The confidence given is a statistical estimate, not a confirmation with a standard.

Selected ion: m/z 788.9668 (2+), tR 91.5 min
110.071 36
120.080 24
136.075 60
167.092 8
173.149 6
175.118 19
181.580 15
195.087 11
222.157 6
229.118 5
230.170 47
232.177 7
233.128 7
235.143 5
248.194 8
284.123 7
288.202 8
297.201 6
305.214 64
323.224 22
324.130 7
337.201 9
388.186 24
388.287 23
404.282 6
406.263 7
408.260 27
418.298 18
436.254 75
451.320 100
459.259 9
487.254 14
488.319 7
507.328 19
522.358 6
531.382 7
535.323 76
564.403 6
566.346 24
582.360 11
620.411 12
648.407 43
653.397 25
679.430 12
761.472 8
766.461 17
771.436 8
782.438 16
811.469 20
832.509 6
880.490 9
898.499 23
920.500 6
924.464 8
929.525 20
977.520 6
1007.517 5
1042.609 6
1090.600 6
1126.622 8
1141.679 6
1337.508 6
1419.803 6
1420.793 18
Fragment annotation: 451.320 = y1; 566.346 = y2; 679.430 = y3; 766.461 = y4; 929.525 = y5; 1042.609 = y6; 1141.679 = y7; 436.254 = b1; 535.323 = b2; 648.407 = b3; 811.469 = b4; 898.499 = b5; 1126.622 = b7; 880.490 = b5-H2O; 408.260 = a1; 507.328 = a2; 620.411 = a3; 229.118 = int. ID; 136.075 = imm Y; 305.214 = intact tag
Putative peptide: (+304.21)-MVIYSIDK(+304.21) (prob. 0.99)
Modified residues: a TMTpro tag on the N-terminus and a TMTpro tag on K8; Precursor mass error: -0.1 ppm; Share of listed intensity explained: 55%; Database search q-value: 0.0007; Source protein: PAT complex subunit CCDC47 (Ccdc47, Q9D024); Observed mass: 1575.919 Da; Termini: one end was not made by the enzyme; Residues whose order the peaks leave open: none

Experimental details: Sample species: Mus musculus. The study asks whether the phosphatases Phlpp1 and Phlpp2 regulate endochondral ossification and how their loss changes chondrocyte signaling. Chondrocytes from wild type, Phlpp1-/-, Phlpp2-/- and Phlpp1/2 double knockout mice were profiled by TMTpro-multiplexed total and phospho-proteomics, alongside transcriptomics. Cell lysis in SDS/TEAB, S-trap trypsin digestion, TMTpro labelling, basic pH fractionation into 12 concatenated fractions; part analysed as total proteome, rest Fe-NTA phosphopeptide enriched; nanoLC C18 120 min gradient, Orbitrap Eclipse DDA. Recorded for this sample: material: chondrocytes; extract: total protein (unenriched); fraction: 04. Digestion: trypsin.